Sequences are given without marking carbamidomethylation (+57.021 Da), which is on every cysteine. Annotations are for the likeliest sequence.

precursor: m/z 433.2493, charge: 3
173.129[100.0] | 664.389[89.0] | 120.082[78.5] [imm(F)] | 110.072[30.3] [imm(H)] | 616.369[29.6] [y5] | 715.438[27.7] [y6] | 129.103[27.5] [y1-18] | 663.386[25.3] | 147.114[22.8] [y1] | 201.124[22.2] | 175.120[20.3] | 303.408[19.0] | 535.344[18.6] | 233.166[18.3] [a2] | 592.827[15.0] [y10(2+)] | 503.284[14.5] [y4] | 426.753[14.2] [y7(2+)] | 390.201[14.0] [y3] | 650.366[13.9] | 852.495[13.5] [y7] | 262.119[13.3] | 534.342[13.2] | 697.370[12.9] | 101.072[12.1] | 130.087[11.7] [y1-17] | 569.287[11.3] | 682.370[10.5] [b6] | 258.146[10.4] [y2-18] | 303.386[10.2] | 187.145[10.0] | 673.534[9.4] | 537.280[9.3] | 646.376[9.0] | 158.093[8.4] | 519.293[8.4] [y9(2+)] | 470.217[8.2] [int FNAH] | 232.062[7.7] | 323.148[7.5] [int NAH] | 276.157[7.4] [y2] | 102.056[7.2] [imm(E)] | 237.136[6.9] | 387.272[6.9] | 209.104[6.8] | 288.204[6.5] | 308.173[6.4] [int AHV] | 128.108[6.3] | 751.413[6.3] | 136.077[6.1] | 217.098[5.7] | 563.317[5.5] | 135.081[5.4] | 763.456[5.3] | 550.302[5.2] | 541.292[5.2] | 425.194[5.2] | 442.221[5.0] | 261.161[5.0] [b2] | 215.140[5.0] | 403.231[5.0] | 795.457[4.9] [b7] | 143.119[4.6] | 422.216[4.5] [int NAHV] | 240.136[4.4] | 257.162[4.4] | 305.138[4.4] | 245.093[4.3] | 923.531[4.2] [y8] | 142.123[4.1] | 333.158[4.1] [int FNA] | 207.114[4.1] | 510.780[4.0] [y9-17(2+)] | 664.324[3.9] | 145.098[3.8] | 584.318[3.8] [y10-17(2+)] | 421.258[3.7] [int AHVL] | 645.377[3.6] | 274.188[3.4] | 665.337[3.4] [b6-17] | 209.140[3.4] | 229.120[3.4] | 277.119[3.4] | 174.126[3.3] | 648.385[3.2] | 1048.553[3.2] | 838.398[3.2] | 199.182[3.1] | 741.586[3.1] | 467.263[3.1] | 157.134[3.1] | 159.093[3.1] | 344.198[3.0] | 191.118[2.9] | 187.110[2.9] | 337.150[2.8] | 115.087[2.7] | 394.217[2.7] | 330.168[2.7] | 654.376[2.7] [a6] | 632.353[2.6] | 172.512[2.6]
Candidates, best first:
1. IFNAHVLLNEK (prob. 99%)
Elemental formula: C60H96N16O16 | Calculated mass: 1296.7190 Da | Cleavages seen: 10 of 10 | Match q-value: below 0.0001 | Protein match: Nitrilase and fragile histidine triad fusion protein NitFhit (NitFhit, O76464) | Measured neutral mass: 1296.726 Da | Order not fixed by the main ion series: none
Probably co-isolated: TVEFLVR (2+, m/z 432.25): y1 = 175.12, b2 = 201.12, y2 = 274.19, b3 = 330.17, y3 = 387.27, y4 = 534.34, y5 = 663.39

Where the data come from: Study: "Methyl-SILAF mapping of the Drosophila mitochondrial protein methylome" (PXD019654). The sample derives from Drosophila melanogaster. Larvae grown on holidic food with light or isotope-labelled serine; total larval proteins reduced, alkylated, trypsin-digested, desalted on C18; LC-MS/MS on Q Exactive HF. Proteins were digested with trypsin. Fragmentation used: HCD.